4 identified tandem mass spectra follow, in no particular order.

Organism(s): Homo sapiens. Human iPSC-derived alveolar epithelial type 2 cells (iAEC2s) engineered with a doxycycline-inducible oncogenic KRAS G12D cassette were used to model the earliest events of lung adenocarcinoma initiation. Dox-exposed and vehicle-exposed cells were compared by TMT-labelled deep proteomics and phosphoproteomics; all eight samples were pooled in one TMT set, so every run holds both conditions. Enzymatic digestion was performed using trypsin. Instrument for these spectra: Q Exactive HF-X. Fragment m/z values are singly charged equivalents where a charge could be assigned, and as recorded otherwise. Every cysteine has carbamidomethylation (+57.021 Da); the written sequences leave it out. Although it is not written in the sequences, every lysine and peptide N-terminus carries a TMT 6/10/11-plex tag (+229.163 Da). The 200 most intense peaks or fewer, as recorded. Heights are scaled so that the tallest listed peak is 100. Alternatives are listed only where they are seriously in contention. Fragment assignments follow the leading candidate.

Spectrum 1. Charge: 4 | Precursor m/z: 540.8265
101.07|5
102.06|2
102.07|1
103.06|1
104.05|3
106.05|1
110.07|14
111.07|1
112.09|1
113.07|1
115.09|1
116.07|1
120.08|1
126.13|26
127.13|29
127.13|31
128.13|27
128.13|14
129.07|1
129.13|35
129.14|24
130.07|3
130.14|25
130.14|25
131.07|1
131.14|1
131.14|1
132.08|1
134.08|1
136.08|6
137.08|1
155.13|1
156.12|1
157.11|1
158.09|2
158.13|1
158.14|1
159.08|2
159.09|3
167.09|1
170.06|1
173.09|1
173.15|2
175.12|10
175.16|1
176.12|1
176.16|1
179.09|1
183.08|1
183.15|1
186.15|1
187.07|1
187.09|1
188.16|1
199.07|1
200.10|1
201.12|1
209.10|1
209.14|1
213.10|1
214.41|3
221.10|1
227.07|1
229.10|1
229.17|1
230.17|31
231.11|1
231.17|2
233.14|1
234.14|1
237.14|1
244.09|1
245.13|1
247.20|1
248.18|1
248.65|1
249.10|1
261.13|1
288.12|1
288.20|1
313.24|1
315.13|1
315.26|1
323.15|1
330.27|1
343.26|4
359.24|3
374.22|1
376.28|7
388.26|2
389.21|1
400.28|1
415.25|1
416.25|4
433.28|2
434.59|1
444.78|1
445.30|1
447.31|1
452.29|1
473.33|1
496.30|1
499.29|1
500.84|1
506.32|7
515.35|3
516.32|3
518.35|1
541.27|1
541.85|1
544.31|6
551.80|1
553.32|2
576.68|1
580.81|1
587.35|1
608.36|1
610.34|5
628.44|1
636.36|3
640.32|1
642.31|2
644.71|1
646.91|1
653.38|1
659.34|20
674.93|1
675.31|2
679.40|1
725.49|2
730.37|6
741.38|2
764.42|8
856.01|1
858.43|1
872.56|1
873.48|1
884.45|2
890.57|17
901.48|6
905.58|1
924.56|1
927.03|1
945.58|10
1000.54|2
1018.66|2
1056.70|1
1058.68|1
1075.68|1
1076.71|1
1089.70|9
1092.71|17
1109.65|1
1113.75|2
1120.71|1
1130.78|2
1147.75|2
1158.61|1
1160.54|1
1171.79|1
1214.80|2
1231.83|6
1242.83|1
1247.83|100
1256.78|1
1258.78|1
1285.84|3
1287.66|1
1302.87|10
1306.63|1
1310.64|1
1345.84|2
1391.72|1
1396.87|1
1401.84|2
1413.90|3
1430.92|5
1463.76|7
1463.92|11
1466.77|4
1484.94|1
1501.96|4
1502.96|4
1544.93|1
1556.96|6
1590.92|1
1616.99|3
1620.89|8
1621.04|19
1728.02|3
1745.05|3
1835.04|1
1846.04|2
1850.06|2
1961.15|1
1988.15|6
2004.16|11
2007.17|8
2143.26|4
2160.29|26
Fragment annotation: 175.12 = y1 +R, 1130.78 = y5, 1231.83 = y6 +T, 1302.87 = y7 +A, 1430.92 = y8 +Q, 1501.96 = y9 +A, 1616.99 = y10 +D, 1745.05 = y11 +Q, 416.25 = b1 +W, 544.31 = b2 +Q, 659.34 = b3 +D, 730.37 = b4 +A, 858.43 = b5 +Q, 157.11 = y1-18, 158.09 = y1-17, 515.35 = y2-17, 500.84 = y4-17^2, 1113.75 = y5-17, 1214.80 = y6-17, 1285.84 = y7-17, 1413.90 = y8-17, 1484.94 = y9-17, 1728.02 = y11-17, 642.31 = b3-17, 388.26 = a1, 516.32 = a2, 2160.29 = p, 315.13 = int QDA, 101.07 = Q immonium, 112.09 = R-17 immonium, 159.09 = W immonium, 230.17 = whole tag, 126.13 = reporter, 127.13 = reporter, 127.13 = reporter, 128.13 = reporter, 128.13 = reporter, 129.13 = reporter, 129.14 = reporter, 130.14 = reporter, 130.14 = reporter, 131.14 = reporter, 131.14 = reporter, 176.12 = y1 isotope, 231.17 = whole tag isotope, 1502.96 = y9 isotope
Best hit: WQDAQATLQKKR
Posterior probability: 0.99

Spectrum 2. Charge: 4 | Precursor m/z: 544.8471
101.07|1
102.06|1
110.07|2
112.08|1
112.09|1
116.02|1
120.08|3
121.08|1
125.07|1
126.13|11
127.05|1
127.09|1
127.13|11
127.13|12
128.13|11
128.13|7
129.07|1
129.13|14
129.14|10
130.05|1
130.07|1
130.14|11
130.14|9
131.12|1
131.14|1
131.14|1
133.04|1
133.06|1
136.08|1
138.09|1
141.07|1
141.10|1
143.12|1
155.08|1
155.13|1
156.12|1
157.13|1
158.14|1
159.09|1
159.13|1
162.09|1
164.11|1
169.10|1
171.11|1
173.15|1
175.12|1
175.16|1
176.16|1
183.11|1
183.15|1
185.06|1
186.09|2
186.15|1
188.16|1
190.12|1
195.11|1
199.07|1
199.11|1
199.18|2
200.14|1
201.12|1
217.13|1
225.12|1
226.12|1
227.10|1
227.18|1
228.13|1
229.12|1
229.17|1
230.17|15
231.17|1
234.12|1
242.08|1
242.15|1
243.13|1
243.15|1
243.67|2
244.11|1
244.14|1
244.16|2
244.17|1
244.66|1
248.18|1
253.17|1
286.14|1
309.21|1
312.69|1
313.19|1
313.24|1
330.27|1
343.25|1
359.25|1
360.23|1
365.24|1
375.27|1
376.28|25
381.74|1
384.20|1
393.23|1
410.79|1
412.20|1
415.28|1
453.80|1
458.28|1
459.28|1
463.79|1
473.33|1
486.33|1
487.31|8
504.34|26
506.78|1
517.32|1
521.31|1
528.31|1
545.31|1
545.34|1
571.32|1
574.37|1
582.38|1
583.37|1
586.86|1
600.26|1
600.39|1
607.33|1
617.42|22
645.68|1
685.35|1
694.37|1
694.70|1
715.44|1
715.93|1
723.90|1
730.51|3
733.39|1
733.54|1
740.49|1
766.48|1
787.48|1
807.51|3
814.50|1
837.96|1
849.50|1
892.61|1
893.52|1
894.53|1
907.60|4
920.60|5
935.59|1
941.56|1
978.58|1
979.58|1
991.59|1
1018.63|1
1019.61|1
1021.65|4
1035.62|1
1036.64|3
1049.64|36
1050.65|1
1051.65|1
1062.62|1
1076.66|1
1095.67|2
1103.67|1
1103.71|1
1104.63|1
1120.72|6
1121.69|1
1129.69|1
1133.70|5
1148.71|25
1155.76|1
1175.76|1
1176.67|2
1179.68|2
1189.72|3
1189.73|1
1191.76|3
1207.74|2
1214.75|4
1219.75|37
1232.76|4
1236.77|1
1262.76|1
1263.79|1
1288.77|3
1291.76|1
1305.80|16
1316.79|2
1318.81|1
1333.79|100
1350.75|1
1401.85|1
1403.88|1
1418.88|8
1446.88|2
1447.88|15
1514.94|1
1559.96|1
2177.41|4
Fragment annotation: 376.28 = y1 +K, 504.34 = y2 +Q, 617.42 = y3 +L, 309.21 = y3^2, 730.51 = y4 +L, 393.23 = b1 +Y, 807.51 = b3 +GK, 920.60 = b4 +L, 1049.64 = b5 +E, 1148.71 = b6 +V, 1219.75 = b7 +A, 1333.79 = b8 +N, 1446.88 = b9 +L, 1559.96 = b10 +L, 359.25 = y1-17, 486.33 = y2-18, 487.31 = y2-17, 244.16 = y2-17^2, 600.39 = y3-17, 365.24 = a1, 892.61 = a4, 1021.65 = a5, 1120.72 = a6, 1191.76 = a7, 1305.80 = a8, 1418.88 = a9, 143.12 = int VA-28, 171.11 = int VA, 186.09 = int AN, 199.18 = int LL-28, 200.14 = int NL-28, 201.12 = int EV-28, 225.12 = int LE-18, 227.18 = int LL, 228.13 = int NL, 229.12 = int EV, 242.15 = int LQ, 243.13 = int LE, 101.07 = Q immonium, 102.06 = E immonium, 136.08 = Y immonium, 230.17 = whole tag, 126.13 = reporter, 127.13 = reporter, 127.13 = reporter, 128.13 = reporter, 128.13 = reporter, 129.13 = reporter, 129.14 = reporter, 130.14 = reporter, 130.14 = reporter, 131.14 = reporter, 131.14 = reporter, 231.17 = whole tag isotope, 244.66 = y2-17^2 isotope, 1050.65 = b5 isotope, 1051.65 = b5 2nd isotope
Best hit: YGKLEVANLLLQK
Posterior probability: 0.99

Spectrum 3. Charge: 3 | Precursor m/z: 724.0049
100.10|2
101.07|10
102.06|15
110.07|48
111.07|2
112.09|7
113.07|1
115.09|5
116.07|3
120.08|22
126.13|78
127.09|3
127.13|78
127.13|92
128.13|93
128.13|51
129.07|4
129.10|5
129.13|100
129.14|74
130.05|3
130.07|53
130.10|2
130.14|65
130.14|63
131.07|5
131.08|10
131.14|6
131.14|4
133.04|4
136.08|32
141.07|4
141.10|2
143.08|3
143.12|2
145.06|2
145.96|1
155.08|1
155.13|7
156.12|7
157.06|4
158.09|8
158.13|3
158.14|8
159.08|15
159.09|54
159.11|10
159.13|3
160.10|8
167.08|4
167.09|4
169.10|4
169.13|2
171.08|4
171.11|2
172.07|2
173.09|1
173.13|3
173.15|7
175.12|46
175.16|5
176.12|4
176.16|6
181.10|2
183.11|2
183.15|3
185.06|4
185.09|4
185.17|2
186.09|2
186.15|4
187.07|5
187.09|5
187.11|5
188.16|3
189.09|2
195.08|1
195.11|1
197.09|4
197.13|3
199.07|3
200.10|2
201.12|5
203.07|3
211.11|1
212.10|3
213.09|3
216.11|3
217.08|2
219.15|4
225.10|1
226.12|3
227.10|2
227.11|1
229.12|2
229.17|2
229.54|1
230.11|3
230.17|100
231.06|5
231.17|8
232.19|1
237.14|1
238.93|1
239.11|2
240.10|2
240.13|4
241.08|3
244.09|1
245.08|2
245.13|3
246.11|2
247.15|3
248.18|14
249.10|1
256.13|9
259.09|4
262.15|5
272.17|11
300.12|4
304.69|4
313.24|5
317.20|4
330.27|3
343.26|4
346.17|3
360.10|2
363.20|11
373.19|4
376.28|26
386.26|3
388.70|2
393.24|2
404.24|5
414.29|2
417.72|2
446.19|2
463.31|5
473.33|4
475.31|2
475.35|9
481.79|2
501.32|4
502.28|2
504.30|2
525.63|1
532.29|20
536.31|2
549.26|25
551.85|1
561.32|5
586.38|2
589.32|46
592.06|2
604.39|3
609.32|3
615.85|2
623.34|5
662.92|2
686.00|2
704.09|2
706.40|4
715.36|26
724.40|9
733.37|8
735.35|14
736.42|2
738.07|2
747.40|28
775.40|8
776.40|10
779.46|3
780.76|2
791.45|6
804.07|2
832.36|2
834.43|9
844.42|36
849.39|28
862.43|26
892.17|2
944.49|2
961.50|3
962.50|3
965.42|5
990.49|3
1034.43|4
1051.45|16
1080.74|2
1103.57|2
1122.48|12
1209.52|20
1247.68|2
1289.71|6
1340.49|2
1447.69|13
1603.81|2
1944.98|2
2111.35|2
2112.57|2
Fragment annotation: 175.12 = y1 +R, 262.15 = y2 +S, 363.20 = y3 +T, 549.26 = y5 +GE, 735.35 = y6 +W, 849.39 = y7 +N, 1051.45 = y9 +SD, 1122.48 = y10 +A, 1209.52 = y11 +S, 317.20 = b1 +S, 404.24 = b2 +S, 532.29 = b3 +Q, 589.32 = b4 +G, 775.40 = b5 +W, 862.43 = b6 +S, 961.50 = b7 +V, 158.09 = y1-17, 245.13 = y2-17, 346.17 = y3-17, 832.36 = y7-17, 1034.43 = y9-17, 844.42 = b6-18, 504.30 = a3, 561.32 = a4, 747.40 = a5, 834.43 = a6, 246.11 = int SAS, 373.19 = int WSV, 101.07 = Q immonium, 102.06 = E immonium, 112.09 = R-17 immonium, 159.09 = W immonium, 230.17 = whole tag, 126.13 = reporter, 127.13 = reporter, 127.13 = reporter, 128.13 = reporter, 128.13 = reporter, 129.13 = reporter, 129.14 = reporter, 130.14 = reporter, 130.14 = reporter, 131.14 = reporter, 131.14 = reporter, 160.10 = W immonium isotope, 176.12 = y1 isotope, 231.17 = whole tag isotope, 962.50 = b7 isotope
Best hit: SSQGWSVSASDNWGETSR
Posterior probability: 0.99

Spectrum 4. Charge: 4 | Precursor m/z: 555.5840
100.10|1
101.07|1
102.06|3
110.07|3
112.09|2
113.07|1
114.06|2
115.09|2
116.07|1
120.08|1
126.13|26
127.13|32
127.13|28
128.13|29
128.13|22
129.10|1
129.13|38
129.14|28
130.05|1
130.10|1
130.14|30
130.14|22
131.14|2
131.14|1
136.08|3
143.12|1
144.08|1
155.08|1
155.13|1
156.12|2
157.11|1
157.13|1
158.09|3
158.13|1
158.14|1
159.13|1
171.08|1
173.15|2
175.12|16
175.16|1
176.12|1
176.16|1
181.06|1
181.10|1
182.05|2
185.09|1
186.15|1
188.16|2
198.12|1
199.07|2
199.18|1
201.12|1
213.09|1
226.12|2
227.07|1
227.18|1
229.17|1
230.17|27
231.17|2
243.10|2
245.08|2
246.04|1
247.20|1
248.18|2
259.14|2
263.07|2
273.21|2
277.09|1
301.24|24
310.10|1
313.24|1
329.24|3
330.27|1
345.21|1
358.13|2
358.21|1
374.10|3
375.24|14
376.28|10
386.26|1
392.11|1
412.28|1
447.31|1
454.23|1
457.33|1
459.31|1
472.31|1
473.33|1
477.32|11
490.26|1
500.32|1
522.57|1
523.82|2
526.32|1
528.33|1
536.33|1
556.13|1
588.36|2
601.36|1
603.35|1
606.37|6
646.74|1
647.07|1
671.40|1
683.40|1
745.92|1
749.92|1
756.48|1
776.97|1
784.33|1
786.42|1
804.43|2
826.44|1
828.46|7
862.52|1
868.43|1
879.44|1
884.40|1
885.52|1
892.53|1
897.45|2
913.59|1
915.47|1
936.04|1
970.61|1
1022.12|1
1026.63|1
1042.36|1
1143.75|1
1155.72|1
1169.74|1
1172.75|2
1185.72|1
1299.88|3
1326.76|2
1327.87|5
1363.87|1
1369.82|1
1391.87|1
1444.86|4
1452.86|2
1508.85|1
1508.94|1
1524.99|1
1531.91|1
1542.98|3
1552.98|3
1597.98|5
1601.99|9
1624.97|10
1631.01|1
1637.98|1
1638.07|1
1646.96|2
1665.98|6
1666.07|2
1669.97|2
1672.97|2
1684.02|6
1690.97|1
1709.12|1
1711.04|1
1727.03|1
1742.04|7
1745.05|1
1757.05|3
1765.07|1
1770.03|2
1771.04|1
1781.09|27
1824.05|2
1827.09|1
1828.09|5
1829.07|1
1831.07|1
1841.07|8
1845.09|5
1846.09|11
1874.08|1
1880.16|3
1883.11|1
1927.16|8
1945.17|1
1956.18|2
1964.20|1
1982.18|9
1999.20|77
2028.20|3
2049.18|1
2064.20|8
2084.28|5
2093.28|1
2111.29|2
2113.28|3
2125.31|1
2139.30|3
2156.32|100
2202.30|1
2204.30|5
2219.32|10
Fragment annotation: 175.12 = y1 +R, 375.24 = y3 +VT, 490.26 = y4 +D, 603.35 = y5 +L, 828.46 = y7 +PQ, 1185.72 = y8 +K, 1542.98 = y9 +K, 329.24 = b1 +V, 1391.87 = b6, 1845.09 = b10, 157.11 = y1-18, 158.09 = y1-17, 259.14 = y2-17, 358.21 = y3-17, 1727.03 = y11-17, 412.28 = b2-64, 526.32 = b3-64, 970.61 = b5-64, 1327.87 = b6-64, 1552.98 = b8-64, 1666.07 = b9-64, 1781.09 = b10-64, 1827.09 = b10-18, 1880.16 = b11-64, 2028.20 = b12-17, 301.24 = a1, 1363.87 = a6, 2219.32 = p, 101.07 = Q immonium, 112.09 = R-17 immonium, 230.17 = whole tag, 126.13 = reporter, 127.13 = reporter, 127.13 = reporter, 128.13 = reporter, 128.13 = reporter, 129.13 = reporter, 129.14 = reporter, 130.14 = reporter, 130.14 = reporter, 131.14 = reporter, 131.14 = reporter, 176.12 = y1 isotope, 231.17 = whole tag isotope
Best hit: VM(ox)NSKKPQLDVTR
Posterior probability: 0.99